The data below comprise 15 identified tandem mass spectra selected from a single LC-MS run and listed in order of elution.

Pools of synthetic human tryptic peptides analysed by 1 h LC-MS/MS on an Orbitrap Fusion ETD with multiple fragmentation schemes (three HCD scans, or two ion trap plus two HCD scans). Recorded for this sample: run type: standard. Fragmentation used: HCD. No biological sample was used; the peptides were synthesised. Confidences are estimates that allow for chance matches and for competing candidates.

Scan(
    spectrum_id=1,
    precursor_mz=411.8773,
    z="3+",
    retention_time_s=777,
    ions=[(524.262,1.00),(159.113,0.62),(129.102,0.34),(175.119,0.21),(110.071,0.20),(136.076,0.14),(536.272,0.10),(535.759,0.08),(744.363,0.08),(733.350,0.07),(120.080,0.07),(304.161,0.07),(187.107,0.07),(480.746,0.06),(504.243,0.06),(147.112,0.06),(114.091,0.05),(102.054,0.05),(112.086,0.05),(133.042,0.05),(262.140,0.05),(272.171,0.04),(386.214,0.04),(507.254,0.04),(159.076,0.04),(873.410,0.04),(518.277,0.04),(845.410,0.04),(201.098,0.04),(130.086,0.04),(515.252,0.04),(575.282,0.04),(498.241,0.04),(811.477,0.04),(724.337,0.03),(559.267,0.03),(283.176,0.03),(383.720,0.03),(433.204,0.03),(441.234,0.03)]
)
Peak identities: 175.119 = y1, 304.161 = y2, 433.204 = y3, 504.243 = y4, 575.282 = y5, 733.350 = y7, 480.746 = y9++, 524.262 = y10++, 187.107 = b2, 515.252 = y10-H2O++, 159.113 = a2, 159.076 = internal-SA, 386.214 = internal-ARSA, 102.054 = Imm-E, 112.086 = Imm-R-NH3
Best candidate: SVSARSAAAEER
Posterior probability: 99%
Could also be: nothing close
Formula: C48H84N18O20
Neutral mass: 1232.610 Da

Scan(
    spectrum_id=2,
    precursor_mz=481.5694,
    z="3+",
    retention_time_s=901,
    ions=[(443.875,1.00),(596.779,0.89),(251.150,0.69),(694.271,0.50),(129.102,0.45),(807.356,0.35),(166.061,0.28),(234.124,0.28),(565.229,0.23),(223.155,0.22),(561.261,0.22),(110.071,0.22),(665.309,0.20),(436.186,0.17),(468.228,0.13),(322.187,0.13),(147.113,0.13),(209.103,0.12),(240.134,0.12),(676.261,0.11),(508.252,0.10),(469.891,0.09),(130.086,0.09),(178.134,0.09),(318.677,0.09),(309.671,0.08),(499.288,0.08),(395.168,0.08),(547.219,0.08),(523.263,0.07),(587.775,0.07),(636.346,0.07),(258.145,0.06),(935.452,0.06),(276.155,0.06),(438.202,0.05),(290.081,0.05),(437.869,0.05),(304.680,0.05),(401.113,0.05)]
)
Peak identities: 147.113 = y1, 276.155 = y2, 436.186 = y3, 565.229 = y4, 694.271 = y5, 807.356 = y6, 935.452 = y7, 468.228 = y7++, 561.261 = y9++, 596.779 = y10++, 665.309 = y11++, 443.875 = y11+++, 251.150 = b2, 322.187 = b3, 508.252 = b5, 636.346 = b6, 318.677 = b6++, 129.102 = y1-H2O, 130.086 = y1-NH3, 258.145 = y2-H2O, 547.219 = y4-H2O, 676.261 = y5-H2O, 587.775 = y10-H2O++, 309.671 = b6-H2O++, 223.155 = a2, 209.103 = internal-HA, 290.081 = internal-EC(+57.02), 395.168 = internal-HAGE, 110.071 = Imm-H
Best candidate: LHAGEKLEEC(+57.02)EK
Posterior probability: 99%
Could also be: nothing close
Formula: C60H99N17O22S
Neutral mass: 1441.686 Da

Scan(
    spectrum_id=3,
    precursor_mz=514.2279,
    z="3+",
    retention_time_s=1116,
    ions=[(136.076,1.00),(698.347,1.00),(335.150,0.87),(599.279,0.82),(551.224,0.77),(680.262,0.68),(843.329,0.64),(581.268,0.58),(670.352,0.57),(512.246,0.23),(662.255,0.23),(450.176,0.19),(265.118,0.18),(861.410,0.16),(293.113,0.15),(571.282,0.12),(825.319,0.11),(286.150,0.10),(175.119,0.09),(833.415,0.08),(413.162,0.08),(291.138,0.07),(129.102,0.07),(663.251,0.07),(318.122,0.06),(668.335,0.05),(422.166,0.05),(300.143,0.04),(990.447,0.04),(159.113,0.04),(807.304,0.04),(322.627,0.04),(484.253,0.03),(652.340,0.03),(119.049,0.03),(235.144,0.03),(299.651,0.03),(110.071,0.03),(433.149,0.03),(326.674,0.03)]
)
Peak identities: 175.119 = y1, 335.150 = y2, 450.176 = y3, 551.224 = y4, 680.262 = y5, 843.329 = y6, 422.166 = y6++, 286.150 = b2, 512.246 = b4, 599.279 = b5, 300.143 = b5++, 698.347 = b6, 861.410 = b7, 990.447 = b8, 318.122 = y2-NH3, 433.149 = y3-NH3, 662.255 = y5-H2O, 825.319 = y6-H2O, 413.162 = y6-H2O++, 581.268 = b5-H2O, 291.138 = b5-H2O++, 484.253 = a4, 571.282 = a5, 670.352 = a6, 833.415 = a7, 265.118 = internal-YE-CO, 293.113 = internal-YE, 136.076 = Imm-Y
Best candidate: REPESVYETDC(+57.02)R
Posterior probability: 99%
Could also be: nothing close
Formula: C62H97N19O25S
Neutral mass: 1539.662 Da

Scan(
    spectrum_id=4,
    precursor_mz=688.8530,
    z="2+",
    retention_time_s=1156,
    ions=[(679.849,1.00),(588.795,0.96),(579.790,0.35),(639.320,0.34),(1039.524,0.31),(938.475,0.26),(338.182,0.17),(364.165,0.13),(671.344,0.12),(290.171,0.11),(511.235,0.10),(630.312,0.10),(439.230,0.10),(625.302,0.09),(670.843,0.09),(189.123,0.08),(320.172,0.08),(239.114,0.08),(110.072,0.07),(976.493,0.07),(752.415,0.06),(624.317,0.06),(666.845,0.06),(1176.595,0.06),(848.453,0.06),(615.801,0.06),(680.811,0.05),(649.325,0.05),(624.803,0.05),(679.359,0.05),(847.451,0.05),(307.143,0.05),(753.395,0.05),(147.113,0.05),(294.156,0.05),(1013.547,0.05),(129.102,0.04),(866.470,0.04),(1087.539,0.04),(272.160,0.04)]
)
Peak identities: 147.113 = y1, 307.143 = y2, 364.165 = y3, 511.235 = y4, 624.317 = y5, 752.415 = y6, 938.475 = y8, 1039.524 = y9, 588.795 = y10++, 639.320 = y11++, 338.182 = b3, 439.230 = b4, 753.395 = b7, 866.470 = b8, 1013.547 = b9, 615.801 = b11++, 129.102 = y1-H2O, 579.790 = y10-H2O++, 630.312 = y11-H2O++, 320.172 = b3-H2O, 679.849 = precursor-H2O++, 239.114 = internal-TH, 110.072 = Imm-H
Best candidate: VTHTGEKLFGC(+57.02)K
Posterior probability: 99%
Could also be: nothing close
Formula: C60H97N17O18S
Neutral mass: 1375.691 Da

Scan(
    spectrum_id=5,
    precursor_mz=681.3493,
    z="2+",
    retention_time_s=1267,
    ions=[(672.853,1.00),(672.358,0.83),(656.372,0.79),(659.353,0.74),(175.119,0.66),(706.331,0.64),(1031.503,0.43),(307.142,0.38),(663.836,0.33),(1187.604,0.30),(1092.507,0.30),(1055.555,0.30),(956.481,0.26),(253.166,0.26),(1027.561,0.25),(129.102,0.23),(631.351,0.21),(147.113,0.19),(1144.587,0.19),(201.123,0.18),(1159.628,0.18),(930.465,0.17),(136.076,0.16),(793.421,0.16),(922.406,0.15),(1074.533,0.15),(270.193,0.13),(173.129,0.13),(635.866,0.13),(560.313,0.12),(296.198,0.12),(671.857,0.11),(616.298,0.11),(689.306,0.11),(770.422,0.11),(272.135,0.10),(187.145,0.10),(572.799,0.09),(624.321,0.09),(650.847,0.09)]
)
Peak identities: 175.119 = y1, 706.331 = y6, 922.406 = y8, 1092.507 = y10, 270.193 = b2, 656.372 = b6, 272.135 = y2-NH3, 689.306 = y6-NH3, 616.298 = y11-NH3++, 253.166 = b2-NH3
Best candidate: LRGITDQGTMNR
Posterior probability: 90%
Could also be: nothing close
Formula: C54H96N20O19S
Neutral mass: 1360.684 Da

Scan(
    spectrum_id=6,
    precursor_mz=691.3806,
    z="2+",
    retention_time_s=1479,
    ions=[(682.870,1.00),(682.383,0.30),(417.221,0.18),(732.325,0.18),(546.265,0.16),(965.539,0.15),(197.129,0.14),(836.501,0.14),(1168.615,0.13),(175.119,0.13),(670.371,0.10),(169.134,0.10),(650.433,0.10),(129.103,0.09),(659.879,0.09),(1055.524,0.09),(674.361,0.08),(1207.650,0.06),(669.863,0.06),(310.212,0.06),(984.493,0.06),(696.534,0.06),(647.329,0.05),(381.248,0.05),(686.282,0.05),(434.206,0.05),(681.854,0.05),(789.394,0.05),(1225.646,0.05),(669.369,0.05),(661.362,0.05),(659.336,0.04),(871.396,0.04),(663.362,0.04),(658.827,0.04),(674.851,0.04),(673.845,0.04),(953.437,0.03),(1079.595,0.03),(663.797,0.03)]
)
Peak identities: 175.119 = y1, 417.221 = y3, 546.265 = y4, 732.325 = y6, 197.129 = b2, 310.212 = b3, 381.248 = b4, 650.433 = b6, 836.501 = b8, 965.539 = b9, 1079.595 = b10, 1207.650 = b11, 871.396 = y7-NH3, 984.493 = y8-NH3, 1055.524 = y9-NH3, 1168.615 = y10-NH3, 169.134 = a2, 682.383 = precursor-H2O++, 682.870 = precursor-NH3++
Best candidate: PVLALRGEENQR
Posterior probability: 99%
Could also be: nothing close
Formula: C58H100N20O19
Neutral mass: 1380.747 Da

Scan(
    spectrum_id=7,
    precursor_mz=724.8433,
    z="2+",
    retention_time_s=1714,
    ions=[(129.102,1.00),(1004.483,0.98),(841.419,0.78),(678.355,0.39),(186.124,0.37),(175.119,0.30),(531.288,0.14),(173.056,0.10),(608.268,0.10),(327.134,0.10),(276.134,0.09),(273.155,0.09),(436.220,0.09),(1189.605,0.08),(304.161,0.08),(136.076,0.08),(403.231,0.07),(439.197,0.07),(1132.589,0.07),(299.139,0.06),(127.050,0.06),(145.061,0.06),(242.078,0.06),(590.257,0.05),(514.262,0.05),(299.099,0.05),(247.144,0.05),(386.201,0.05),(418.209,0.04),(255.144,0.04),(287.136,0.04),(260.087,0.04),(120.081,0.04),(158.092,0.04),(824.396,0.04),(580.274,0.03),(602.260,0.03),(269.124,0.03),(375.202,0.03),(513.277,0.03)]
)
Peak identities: 175.119 = y1, 304.161 = y2, 403.231 = y3, 531.288 = y4, 678.355 = y5, 841.419 = y6, 1004.483 = y7, 1132.589 = y8, 1189.605 = y9, 173.056 = b2, 260.087 = b3, 608.268 = b6, 158.092 = y1-NH3, 287.136 = y2-NH3, 386.201 = y3-NH3, 513.277 = y4-H2O, 514.262 = y4-NH3, 824.396 = y6-NH3, 242.078 = b3-H2O, 299.099 = b4-H2O, 590.257 = b6-H2O, 145.061 = a2, 580.274 = a6, 186.124 = internal-GK, 255.144 = internal-SGK-H2O, 273.155 = internal-SGK, 276.134 = internal-FQ, 299.139 = internal-YY-CO, 327.134 = internal-YY, 375.202 = internal-FQV, 436.220 = internal-SGKY, 439.197 = internal-YFQ, 602.260 = internal-YYFQ, 120.081 = Imm-F, 136.076 = Imm-Y
Best candidate: GDSGKYYFQVER
Posterior probability: 99%
Could also be: nothing close
Formula: C65H93N17O21
Neutral mass: 1447.672 Da

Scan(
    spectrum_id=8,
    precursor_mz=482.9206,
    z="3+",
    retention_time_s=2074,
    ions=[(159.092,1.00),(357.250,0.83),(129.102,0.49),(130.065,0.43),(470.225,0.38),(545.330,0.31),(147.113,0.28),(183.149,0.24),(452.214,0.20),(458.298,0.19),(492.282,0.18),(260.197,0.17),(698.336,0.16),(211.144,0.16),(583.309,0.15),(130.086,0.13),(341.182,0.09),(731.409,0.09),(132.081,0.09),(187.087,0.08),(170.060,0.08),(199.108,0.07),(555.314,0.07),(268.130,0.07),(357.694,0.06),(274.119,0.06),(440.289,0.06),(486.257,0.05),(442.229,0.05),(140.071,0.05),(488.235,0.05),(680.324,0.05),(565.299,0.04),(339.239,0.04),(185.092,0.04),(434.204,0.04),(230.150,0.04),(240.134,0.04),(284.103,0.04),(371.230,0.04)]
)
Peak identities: 147.113 = y1, 260.197 = y2, 357.250 = y3, 458.298 = y4, 545.330 = y5, 731.409 = y6, 488.235 = b4, 129.102 = y1-H2O, 130.086 = y1-NH3, 339.239 = y3-H2O, 440.289 = y4-H2O, 357.694 = y6-NH3++, 341.182 = b3-H2O, 470.225 = b4-H2O, 583.309 = b5-H2O, 698.336 = b6-H2O, 183.149 = internal-PL-CO, 199.108 = internal-TP, 211.144 = internal-PL, 230.150 = internal-TK, 274.119 = internal-WS, 371.230 = internal-KEL, 486.257 = internal-KELD, 159.092 = Imm-W
Best candidate: ETKELDWSTPLK
Posterior probability: 99%
Could also be: nothing close
Formula: C65H103N15O22
Neutral mass: 1445.740 Da

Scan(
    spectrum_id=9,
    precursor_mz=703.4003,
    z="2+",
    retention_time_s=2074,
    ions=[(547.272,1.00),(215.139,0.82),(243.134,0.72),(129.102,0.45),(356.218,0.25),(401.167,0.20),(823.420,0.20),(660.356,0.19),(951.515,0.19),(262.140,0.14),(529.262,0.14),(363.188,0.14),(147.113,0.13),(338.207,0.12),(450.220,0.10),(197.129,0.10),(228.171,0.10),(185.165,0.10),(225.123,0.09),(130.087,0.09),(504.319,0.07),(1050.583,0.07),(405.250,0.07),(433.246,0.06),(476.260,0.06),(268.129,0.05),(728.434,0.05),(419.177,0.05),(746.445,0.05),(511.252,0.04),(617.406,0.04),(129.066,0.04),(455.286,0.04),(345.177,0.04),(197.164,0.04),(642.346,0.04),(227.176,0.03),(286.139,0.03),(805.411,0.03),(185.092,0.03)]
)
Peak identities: 147.113 = y1, 262.140 = y2, 363.188 = y3, 450.220 = y4, 547.272 = y5, 660.356 = y6, 823.420 = y7, 951.515 = y8, 476.260 = y8++, 1050.583 = y9, 243.134 = b2, 356.218 = b3, 455.286 = b4, 746.445 = b6, 129.102 = y1-H2O, 130.087 = y1-NH3, 345.177 = y3-H2O, 529.262 = y5-H2O, 642.346 = y6-H2O, 805.411 = y7-H2O, 225.123 = b2-H2O, 338.207 = b3-H2O, 728.434 = b6-H2O, 215.139 = a2, 185.092 = internal-PS, 227.176 = internal-IL, 228.171 = internal-VK, 268.129 = internal-PST-H2O, 286.139 = internal-PST, 401.167 = internal-PSTD, 405.250 = internal-KYL, 504.319 = internal-LVKY
Best candidate: EILVKYLPSTDK
Posterior probability: 99%
Could also be: nothing close
Formula: C65H108N14O20
Neutral mass: 1404.786 Da

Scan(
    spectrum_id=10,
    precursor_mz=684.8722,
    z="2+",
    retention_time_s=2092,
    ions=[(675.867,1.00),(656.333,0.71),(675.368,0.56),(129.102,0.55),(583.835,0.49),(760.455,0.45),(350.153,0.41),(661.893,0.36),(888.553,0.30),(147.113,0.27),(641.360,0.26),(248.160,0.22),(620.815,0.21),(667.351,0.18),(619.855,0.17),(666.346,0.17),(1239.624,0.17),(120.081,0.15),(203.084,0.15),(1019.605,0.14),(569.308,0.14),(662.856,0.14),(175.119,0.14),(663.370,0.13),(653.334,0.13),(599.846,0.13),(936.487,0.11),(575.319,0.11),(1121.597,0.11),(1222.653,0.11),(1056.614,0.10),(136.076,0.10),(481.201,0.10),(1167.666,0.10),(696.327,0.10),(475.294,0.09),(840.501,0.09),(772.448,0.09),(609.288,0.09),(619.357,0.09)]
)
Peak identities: 147.113 = y1, 248.160 = y2, 475.294 = y4, 760.455 = y7, 888.553 = y8, 1019.605 = y9, 583.835 = y10++, 619.357 = y11++, 203.084 = b2, 350.153 = b3, 481.201 = b4, 609.288 = b5, 696.327 = b6, 1121.597 = b10, 1222.653 = b11, 129.102 = y1-H2O, 575.319 = y10-NH3++, 675.867 = precursor-H2O++, 120.081 = Imm-F
Best candidate: MAFMKSVVQVTK
Posterior probability: 99%
Could also be: nothing close
Formula: C61H105N15O16S2
Neutral mass: 1367.730 Da

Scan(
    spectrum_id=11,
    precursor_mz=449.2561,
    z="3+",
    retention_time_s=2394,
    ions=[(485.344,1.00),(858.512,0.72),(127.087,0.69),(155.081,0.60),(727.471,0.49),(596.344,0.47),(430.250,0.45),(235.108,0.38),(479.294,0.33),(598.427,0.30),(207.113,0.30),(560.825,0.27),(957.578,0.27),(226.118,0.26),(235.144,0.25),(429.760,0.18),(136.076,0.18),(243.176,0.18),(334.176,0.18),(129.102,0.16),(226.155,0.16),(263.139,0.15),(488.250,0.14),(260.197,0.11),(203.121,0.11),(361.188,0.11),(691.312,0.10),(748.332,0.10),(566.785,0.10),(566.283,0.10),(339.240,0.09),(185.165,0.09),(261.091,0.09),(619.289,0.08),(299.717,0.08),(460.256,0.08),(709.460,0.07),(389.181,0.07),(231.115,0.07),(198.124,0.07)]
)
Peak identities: 260.197 = y2, 485.344 = y4, 243.176 = y4++, 598.427 = y5, 299.717 = y5++, 727.471 = y6, 858.512 = y7, 429.760 = y7++, 957.578 = y8, 479.294 = y8++, 560.825 = y9++, 596.344 = y10++, 430.250 = y11+++, 155.081 = b2, 226.118 = b3, 389.181 = b4, 488.250 = b5, 619.289 = b6, 748.332 = b7, 129.102 = y1-H2O, 709.460 = y6-H2O, 127.087 = a2, 198.124 = a3, 361.188 = a4, 460.256 = a5, 203.121 = internal-VM-CO, 207.113 = internal-AY-CO, 226.155 = internal-PK, 231.115 = internal-VM, 235.108 = internal-AY, 235.144 = internal-YV-CO, 261.091 = internal-ME, 263.139 = internal-YV, 334.176 = internal-AYV, 339.240 = internal-LPK, 691.312 = internal-PAYVME, 136.076 = Imm-Y
Best candidate: GPAYVMELPKLK
Posterior probability: 99%
Could also be: nothing close
Formula: C63H104N14O16S
Neutral mass: 1344.746 Da

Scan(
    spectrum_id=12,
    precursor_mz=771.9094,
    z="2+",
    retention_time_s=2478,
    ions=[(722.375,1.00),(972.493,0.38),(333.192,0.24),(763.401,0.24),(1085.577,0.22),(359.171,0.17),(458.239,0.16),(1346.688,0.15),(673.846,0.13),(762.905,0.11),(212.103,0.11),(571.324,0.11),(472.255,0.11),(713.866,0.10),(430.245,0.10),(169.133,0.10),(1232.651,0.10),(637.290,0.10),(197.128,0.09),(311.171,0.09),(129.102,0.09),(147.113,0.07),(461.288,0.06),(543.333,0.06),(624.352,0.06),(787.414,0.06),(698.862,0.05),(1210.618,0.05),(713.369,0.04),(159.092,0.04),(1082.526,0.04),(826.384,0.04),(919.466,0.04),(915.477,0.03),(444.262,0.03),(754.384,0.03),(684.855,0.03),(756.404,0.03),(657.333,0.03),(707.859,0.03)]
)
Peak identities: 147.113 = y1, 333.192 = y2, 461.288 = y3, 624.352 = y4, 787.414 = y5, 915.477 = y6, 972.493 = y7, 1085.577 = y8, 1232.651 = y9, 1346.688 = y10, 673.846 = y10++, 722.375 = y11++, 197.128 = b2, 311.171 = b3, 458.239 = b4, 571.324 = b5, 756.404 = b7, 919.466 = b8, 1082.526 = b9, 1210.618 = b10, 698.862 = b11++, 129.102 = y1-H2O, 444.262 = y3-NH3, 713.866 = y11-NH3++, 169.133 = a2, 430.245 = a4, 543.333 = a5, 762.905 = precursor-H2O++, 763.401 = precursor-NH3++, 212.103 = internal-PN, 359.171 = internal-PNF, 472.255 = internal-PNFI, 657.333 = internal-PNFIGQ, 159.092 = Imm-W
Best candidate: VPNFIGQYYKWK
Posterior probability: 99%
Could also be: nothing close
Formula: C77H107N17O17
Neutral mass: 1541.804 Da

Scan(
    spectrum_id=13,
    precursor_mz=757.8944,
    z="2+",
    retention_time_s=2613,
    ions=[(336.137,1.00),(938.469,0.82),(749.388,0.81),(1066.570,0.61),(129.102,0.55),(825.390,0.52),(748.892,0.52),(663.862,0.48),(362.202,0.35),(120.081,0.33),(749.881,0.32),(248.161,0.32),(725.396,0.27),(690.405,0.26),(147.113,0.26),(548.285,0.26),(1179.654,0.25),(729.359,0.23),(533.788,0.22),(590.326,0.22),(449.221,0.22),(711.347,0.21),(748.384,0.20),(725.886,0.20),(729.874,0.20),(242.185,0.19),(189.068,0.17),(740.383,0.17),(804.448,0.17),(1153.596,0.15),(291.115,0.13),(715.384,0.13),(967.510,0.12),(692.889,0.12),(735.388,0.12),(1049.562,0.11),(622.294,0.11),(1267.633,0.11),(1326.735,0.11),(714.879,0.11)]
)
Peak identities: 147.113 = y1, 248.161 = y2, 362.202 = y3, 548.285 = y4, 711.347 = y5, 825.390 = y6, 938.469 = y7, 1066.570 = y8, 533.788 = y8++, 1179.654 = y9, 590.326 = y9++, 1326.735 = y10, 663.862 = y10++, 189.068 = b2, 336.137 = b3, 449.221 = b4, 690.405 = b6, 804.448 = b7, 967.510 = b8, 1153.596 = b9, 1267.633 = b10, 129.102 = y1-H2O, 748.892 = precursor-H2O++, 749.388 = precursor-NH3++, 242.185 = internal-LK, 120.081 = Imm-F
Best candidate: GMFLKLNYWNTK
Posterior probability: 99%
Could also be: nothing close
Formula: C72H107N17O17S
Neutral mass: 1513.774 Da

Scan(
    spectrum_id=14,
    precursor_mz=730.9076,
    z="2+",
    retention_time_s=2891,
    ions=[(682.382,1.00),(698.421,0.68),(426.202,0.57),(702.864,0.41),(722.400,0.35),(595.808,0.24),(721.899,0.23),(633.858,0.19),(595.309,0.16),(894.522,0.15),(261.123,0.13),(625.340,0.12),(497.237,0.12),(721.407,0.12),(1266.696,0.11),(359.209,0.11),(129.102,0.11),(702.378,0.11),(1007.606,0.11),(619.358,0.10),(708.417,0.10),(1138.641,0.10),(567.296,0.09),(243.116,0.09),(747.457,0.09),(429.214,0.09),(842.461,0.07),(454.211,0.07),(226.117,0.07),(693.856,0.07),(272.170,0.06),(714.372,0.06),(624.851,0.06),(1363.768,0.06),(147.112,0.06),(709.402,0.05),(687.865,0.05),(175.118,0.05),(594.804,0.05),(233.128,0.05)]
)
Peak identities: 175.118 = y1, 272.170 = y2, 359.209 = y3, 619.358 = y5, 747.457 = y6, 894.522 = y7, 1007.606 = y8, 1138.641 = y9, 1266.696 = y10, 633.858 = y10++, 1363.768 = y11, 682.382 = y11++, 454.211 = b4, 567.296 = b5, 714.372 = b6, 842.461 = b7, 624.851 = y10-H2O++, 625.340 = y10-NH3++, 721.899 = precursor-H2O++, 722.400 = precursor-NH3++
Best candidate: PPQMLFKFLSPR
Posterior probability: 99%
Could also be: nothing close
Formula: C70H109N17O15S
Neutral mass: 1459.801 Da

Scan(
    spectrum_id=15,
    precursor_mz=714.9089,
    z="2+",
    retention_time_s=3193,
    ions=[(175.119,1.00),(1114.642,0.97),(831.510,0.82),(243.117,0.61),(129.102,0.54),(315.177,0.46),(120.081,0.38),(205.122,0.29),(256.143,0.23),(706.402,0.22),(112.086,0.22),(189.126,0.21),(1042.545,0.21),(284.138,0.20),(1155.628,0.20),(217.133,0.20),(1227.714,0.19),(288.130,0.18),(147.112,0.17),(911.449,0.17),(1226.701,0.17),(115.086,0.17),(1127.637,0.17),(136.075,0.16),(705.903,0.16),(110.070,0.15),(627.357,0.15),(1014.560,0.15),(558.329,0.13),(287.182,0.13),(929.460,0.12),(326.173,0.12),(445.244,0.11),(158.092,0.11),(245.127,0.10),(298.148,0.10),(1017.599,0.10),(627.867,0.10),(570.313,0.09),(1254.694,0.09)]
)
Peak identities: 175.119 = y1, 831.510 = y7, 1114.642 = y9, 315.177 = b3, 929.460 = b8, 1042.545 = b9, 1155.628 = b10, 1254.694 = b11, 158.092 = y1-NH3, 627.357 = y10-NH3++, 298.148 = b3-NH3, 911.449 = b8-H2O, 287.182 = a3, 1127.637 = a10, 1226.701 = a11, 705.903 = precursor-H2O++, 706.402 = precursor-NH3++, 217.133 = internal-PF-CO, 245.127 = internal-PF, 256.143 = internal-PW-CO, 284.138 = internal-PW, 445.244 = internal-PFSL, 558.329 = internal-PFSLL, 112.086 = Imm-R-NH3, 120.081 = Imm-F, 1227.714 = a11 M+1
Best candidate: ASRPWPFSLLVR
Posterior probability: 99%
Could also be: nothing close
Formula: C68H105N19O15
Neutral mass: 1427.803 Da